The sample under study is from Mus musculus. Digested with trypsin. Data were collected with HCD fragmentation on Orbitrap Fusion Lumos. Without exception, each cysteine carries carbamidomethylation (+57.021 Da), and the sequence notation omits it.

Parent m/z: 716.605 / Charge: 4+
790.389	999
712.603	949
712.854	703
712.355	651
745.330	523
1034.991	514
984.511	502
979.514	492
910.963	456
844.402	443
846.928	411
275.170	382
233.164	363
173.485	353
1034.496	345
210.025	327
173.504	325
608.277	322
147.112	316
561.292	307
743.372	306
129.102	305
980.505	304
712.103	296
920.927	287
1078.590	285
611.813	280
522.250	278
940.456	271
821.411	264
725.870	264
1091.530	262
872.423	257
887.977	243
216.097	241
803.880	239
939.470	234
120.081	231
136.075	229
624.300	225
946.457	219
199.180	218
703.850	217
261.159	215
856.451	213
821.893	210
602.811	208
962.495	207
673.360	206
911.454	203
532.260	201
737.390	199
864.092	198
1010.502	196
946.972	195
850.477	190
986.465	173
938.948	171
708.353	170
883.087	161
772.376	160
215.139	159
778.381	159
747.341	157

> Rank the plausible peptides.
{"TRELENLQHTVEELQAQVHSMDGAK": "very high, 99%"}

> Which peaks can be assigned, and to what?
147.112 -> y1, 275.170 -> y3, 608.277 -> y6, 745.330 -> y7, 844.402 -> y8, 522.250 -> y10++, 821.411 -> y15++, 940.456 -> y17++, 743.372 -> b6, 856.451 -> b7, 984.511 -> b8, 561.292 -> b9++, 611.813 -> b10++, 725.870 -> b12++, 790.389 -> b13++, 846.928 -> b14++, 910.963 -> b15++, 1010.502 -> b17++, 129.102 -> y1-H2O, 602.811 -> b10-H2O++, 712.103 -> prec-H2O++++, 712.355 -> prec-NH3++++, 712.603 -> prec-NH3++++ isotope, 712.854 -> prec-NH3++++ 2nd isotope

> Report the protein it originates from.
GRIP1-associated protein 1 (Gripap1, Q8VD04), residues 463 to 487.